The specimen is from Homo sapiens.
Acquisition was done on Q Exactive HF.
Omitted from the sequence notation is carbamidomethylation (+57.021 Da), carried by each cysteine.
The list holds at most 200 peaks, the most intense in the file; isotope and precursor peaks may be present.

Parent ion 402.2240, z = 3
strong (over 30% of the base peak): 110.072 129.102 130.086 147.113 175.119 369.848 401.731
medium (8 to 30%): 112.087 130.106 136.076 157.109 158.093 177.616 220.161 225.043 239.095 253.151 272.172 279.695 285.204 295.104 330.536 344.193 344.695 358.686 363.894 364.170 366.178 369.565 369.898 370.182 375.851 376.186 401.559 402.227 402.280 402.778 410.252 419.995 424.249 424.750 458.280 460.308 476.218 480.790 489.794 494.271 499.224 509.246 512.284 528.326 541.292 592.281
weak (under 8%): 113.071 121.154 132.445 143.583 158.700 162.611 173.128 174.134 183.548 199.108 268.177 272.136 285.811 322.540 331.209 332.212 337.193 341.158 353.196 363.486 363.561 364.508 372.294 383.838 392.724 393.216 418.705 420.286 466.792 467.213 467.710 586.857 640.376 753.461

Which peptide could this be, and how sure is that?
RKS(ph)IKDHLK - almost certain

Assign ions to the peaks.
110.072 immonium H, 112.087 immonium R-NH3, 129.102 y1-H2O, 130.086 y1-NH3, 130.106 y1-H2O 13C, 147.113 y1, 177.616 b3-H3PO4(2+), 268.177 b2-NH3, 285.204 b2, 366.178 DHL internal, 369.565 prec-H3PO4(3+), 369.898 prec-H3PO4(3+) 13C, 402.227 prec(3+), 424.249 b7-H3PO4(2+), 424.750 b7-H3PO4(2+) 13C, 480.790 b8-H3PO4(2+), 494.271 y4-H2O, 512.284 y4, 640.376 y5, 753.461 y6

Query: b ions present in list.
b2.

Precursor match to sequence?
The calculated m/z comes out at 402.2236, for an error of +1.0 ppm.